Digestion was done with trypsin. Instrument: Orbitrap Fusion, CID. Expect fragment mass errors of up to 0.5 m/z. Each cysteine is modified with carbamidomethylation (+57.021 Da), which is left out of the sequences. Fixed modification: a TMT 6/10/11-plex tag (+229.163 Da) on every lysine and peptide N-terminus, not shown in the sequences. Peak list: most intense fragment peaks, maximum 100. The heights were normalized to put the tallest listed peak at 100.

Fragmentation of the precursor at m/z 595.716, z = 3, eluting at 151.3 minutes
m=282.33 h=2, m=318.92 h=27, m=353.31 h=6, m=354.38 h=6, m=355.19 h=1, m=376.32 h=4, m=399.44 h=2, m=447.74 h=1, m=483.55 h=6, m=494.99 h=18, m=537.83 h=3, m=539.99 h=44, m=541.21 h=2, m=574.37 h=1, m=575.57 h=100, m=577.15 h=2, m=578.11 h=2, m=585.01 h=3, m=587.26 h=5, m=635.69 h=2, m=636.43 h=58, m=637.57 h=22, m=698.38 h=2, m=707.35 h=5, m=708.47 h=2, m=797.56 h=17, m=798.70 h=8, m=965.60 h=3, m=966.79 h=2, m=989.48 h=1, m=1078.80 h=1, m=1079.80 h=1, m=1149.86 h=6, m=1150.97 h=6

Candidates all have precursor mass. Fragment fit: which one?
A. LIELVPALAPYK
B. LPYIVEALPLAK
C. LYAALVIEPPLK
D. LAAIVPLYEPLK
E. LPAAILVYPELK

(A)

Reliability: almost certain, 99%
Matched peaks: 376.32 -> y1+ +K; 636.43 -> y3+ +PY; 318.92 -> y3++; 707.35 -> y4+ +A; 494.99 -> y7++ +PAL; 698.38 -> b4+; 797.56 -> b5+ +V; 965.60 -> b7+ +PA; 483.55 -> b7++; 1078.80 -> b8+ +L; 539.99 -> b8++; 1149.86 -> b9+ +A; 575.57 -> b9++; 637.57 -> y3+ M+1; 708.47 -> y4+ M+1; 798.70 -> b5+ M+1; 1150.97 -> b9+ M+1